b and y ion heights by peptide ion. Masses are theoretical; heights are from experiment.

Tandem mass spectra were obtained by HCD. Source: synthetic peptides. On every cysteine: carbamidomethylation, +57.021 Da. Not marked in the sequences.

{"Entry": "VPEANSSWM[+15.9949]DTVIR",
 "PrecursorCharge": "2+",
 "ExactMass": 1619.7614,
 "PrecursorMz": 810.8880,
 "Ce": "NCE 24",
 "mz": [175.119, 197.128, 326.171, 397.208, 488.319, 511.251, 598.283, 750.381, 761.354, 936.461, 1023.493, 1110.525, 1224.568, 1295.605, 1424.647],
 "rel_int": [9, 9, 9, 9, 9, 9, 5, 5, 100, 9, 14, 14, 14, 9, 9],
 "assignment": ["y1", "b2", "b3", "b4", "y4", "b5", "b6", "y6", "y13^2+", "y7", "y8", "y9", "y10", "y11", "y12"]}

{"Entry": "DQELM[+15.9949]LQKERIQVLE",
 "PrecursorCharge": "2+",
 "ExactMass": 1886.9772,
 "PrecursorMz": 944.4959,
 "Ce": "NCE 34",
 "mz": [148.060, 244.093, 261.145, 360.213, 373.135, 486.219, 488.271, 571.830, 628.372, 633.255, 644.322, 700.864, 701.890, 746.339, 757.457, 758.432, 764.893, 814.427, 822.953, 870.969, 874.398, 886.499, 886.982, 1014.594, 1142.653, 1255.737, 1402.772],
 "rel_int": [7, 81, 13, 2, 100, 28, 3, 3, 6, 15, 12, 5, 6, 5, 20, 9, 28, 14, 4, 7, 2, 23, 4, 31, 26, 23, 3],
 "assignment": ["y1", "b2", "y2", "y3", "b3", "b4", "y4", "y9^2+", "y10^2+", "b5", "b10^2+", "b11^2+", "y11^2+", "b6", "y6", "y12^2+", "b12^2+", "b13^2+", "y13^2+", "b14^2+", "b7", "y7", "y14^2+", "y8", "y9", "y10", "y11"]}

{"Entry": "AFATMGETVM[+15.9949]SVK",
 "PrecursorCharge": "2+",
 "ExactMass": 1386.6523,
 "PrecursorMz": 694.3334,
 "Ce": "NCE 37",
 "mz": [147.113, 219.113, 246.181, 290.150, 333.213, 391.198, 480.249, 579.317, 680.365, 809.407, 866.429, 997.469, 1098.517, 1169.554],
 "rel_int": [12, 100, 5, 24, 17, 10, 23, 9, 14, 6, 46, 14, 8, 7],
 "assignment": ["y1", "b2", "y2", "b3", "y3", "b4", "y4", "y5", "y6", "y7", "y8", "y9", "y10", "y11"]}

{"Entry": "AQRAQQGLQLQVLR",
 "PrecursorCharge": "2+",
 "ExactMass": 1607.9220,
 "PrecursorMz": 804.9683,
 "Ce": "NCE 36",
 "mz": [175.119, 200.103, 288.203, 356.204, 370.694, 387.271, 427.241, 491.265, 515.330, 547.807, 555.300, 611.836, 628.414, 661.370, 683.358, 705.420, 740.380, 756.473, 769.450, 853.464, 869.557, 926.578, 981.522, 1054.637, 1094.607, 1182.695, 1222.665, 1253.732, 1321.734, 1434.818],
 "rel_int": [100, 44, 20, 37, 4, 20, 32, 36, 20, 20, 20, 12, 20, 7, 18, 15, 17, 27, 6, 47, 16, 75, 49, 42, 31, 39, 25, 67, 15, 17],
 "assignment": ["y1", "b2", "y2", "b3", "b7^2+", "y3", "b4", "b9^2+", "y4", "b10^2+", "b5", "b11^2+", "y5", "b12^2+", "b6", "y12^2+", "b7", "y6", "y13^2+", "b8", "y7", "y8", "b9", "y9", "b10", "y10", "b11", "y11", "b12", "b13"]}